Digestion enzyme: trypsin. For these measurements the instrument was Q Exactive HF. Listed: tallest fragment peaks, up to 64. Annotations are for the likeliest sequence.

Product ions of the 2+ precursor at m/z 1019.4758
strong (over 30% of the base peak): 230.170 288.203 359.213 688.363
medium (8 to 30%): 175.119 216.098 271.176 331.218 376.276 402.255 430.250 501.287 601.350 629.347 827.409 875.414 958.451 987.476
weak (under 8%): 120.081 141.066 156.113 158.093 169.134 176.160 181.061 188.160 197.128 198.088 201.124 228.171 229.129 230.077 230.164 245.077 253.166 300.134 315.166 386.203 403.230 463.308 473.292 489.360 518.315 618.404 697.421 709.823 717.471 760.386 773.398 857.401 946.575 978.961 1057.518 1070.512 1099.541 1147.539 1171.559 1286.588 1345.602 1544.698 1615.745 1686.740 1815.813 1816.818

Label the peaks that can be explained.
* 158.093 = y1-NH3
* 175.119 = y1
* 230.077 = internal ND
* 230.170 = cleaved tag
* 245.077 = internal ED
* 271.176 = y2-NH3
* 288.203 = y2
* 331.218 = a1
* 359.213 = b1
* 386.203 = y3-NH3
* 402.255 = a2
* 403.230 = y3
* 430.250 = b2
* 473.292 = a3
* 501.287 = b3
* 601.350 = a4
* 629.347 = b4
* 688.363 = y6
* 760.386 = b5
* 857.401 = b6-H2O
* 875.414 = b6
* 958.451 = b7-CH4SO
* 987.476 = prec-CH4SO 2+
* 1057.518 = b8-CH4SO
* 1099.541 = y10-CH4SO
* 1171.559 = b9-CH4SO
* 1286.588 = b10-CH4SO
* 1345.602 = y12-CH4SO
* 1544.698 = y14-CH4SO
* 1615.745 = y15-CH4SO
* 1686.740 = b14-CH4SO

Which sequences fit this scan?
#1 [TMT6plex]-EAAQMDM[Oxidation]VNDGVEDLR (secure, 99%)

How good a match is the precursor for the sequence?
We calculate m/z 1019.4746, so the error is +1.2 ppm.

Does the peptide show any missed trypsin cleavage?
None.